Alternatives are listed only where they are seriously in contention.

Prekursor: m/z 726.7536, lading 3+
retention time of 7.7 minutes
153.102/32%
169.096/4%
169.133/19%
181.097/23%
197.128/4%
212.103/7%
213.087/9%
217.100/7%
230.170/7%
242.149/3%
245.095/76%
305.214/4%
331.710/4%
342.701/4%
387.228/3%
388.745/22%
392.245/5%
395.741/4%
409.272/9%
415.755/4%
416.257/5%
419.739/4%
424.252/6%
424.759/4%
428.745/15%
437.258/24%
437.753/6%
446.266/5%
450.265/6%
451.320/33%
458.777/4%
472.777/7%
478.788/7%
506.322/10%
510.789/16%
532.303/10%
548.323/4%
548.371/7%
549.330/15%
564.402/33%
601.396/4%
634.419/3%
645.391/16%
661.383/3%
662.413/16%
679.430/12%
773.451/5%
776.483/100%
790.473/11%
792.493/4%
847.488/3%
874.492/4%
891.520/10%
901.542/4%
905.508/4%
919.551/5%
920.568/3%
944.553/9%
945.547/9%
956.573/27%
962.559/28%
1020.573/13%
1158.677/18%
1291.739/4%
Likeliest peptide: (tmtpro)-SR(cit)LQTAPVPM(ox)PDLK(tmtpro)
Posterior probability: 0.80
Other candidates: (tmtpro)-SR(cit)LQTAPVP(ox)MPDLK(tmtpro) (prob. 0.10)
From protein: Microtubule-associated protein tau (MAPT, P10636)
Position in protein: 558-571
Species: Homo sapiens
Fragment matches under the best match: 451.320 is y(1)+, 564.402 is y(2)+, 679.430 is y(3)+, 776.483 is y(4)+, 388.745 is y(4)++, 1020.573 is y(6)+, 510.789 is y(6)++, 392.245 is b(1)+, 549.330 is b(2)+, 662.413 is b(3)+, 331.710 is b(3)++, 790.473 is b(4)+, 395.741 is b(4)++, 891.520 is b(5)+, 446.266 is b(5)++, 962.559 is b(6)+, 1158.677 is b(8)+, 905.508 is y(5)-H2O+, 956.573 is y(6)-CH4SO+, 478.788 is y(6)-CH4SO++, 532.303 is b(2)-NH3+, 645.391 is b(3)-NH3+, 773.451 is b(4)-NH3+, 387.228 is b(4)-NH3++, 874.492 is b(5)-NH3+, 437.258 is b(5)-H2O++, 437.753 is b(5)-NH3++, 944.553 is b(6)-H2O+, 472.777 is b(6)-H2O++, 634.419 is a(3)+, 169.096 is int AP, 169.133 is int PV-CO, 197.128 is int PV, 213.087 is int PD, 217.100 is int PM(ox)-CO, 242.149 is int LQ, 245.095 is int PM(ox), 305.214 is cleaved tag

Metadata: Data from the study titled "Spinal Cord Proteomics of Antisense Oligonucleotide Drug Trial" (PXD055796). Species sampled: Homo sapiens. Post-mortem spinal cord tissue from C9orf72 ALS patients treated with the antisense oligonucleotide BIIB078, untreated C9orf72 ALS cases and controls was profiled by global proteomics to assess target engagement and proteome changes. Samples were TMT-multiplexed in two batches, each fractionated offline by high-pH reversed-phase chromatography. The peptides result from digestion with trypsin. Instrument: Orbitrap Astral; fragmentation: HCD.